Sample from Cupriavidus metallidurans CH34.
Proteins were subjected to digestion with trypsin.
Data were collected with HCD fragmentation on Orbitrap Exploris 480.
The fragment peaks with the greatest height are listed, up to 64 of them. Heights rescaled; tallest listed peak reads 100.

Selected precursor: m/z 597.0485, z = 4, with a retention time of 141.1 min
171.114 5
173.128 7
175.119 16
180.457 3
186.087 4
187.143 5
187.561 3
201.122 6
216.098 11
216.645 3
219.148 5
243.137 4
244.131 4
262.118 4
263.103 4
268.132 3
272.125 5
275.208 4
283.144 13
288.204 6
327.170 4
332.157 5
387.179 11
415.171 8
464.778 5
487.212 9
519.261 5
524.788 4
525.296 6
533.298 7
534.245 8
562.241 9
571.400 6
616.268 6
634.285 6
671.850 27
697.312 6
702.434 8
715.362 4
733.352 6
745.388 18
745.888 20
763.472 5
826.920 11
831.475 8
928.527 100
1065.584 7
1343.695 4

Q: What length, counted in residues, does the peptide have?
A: Peptide length = 21 residues.

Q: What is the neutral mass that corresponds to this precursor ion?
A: 2384.165 Da = 4 × (m/z − 1.00728).

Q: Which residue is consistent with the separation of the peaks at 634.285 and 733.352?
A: Peak-to-peak difference 99.067; matches valine (V), residue mass 99.068.

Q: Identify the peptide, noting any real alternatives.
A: SQGVDFVYFGGYHPEMGLLLR (high)

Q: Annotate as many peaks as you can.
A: 928.527 y8+, 671.850 y12++, 745.888 y13++ iso1, 745.388 y13++, 175.119 y1+, 826.920 y14++, 216.098 b2+, 487.212 b5+, 415.171 internal GGYH, 702.434 y6+, 831.475 y7+, 533.298 y9++, 1065.584 y9+, 733.352 b7+, 616.268 b6-H2O+, 634.285 b6+, 571.400 y5+, 288.204 y2+, 272.125 internal GVD, 171.114 internal GL, 186.087 internal QG, 263.103 internal DF, 524.788 y9-NH3++, 262.118 internal FGG

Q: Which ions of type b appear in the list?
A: b2, b5, b6 and b7.

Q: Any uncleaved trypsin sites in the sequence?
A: None present.

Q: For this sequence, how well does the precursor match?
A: Theory gives m/z 597.0479; the error is then +1.1 ppm.